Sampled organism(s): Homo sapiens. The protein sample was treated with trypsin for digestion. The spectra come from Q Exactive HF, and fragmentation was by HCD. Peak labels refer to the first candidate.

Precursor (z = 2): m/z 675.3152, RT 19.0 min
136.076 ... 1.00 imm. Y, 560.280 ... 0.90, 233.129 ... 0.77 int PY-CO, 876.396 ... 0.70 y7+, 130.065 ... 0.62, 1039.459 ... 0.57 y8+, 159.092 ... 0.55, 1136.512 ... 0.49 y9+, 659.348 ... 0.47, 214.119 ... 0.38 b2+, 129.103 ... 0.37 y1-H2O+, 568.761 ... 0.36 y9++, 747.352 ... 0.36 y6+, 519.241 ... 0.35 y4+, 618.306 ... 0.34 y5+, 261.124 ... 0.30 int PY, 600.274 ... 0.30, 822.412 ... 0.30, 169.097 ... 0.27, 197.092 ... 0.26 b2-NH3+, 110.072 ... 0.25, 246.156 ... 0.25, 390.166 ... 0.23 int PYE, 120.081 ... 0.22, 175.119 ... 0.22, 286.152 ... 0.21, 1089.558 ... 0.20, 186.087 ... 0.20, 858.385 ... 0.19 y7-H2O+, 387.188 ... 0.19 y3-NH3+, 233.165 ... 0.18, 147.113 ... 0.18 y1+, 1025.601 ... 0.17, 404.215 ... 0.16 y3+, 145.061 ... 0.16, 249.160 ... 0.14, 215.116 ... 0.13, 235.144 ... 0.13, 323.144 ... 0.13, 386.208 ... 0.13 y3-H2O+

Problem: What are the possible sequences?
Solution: VNPYEEVDQEK
Match probability: 0.99

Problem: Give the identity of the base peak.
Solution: The annotation at m/z 136.076 is imm. Y, which stands for the immonium ion of tyrosine.

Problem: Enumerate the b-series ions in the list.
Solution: b2.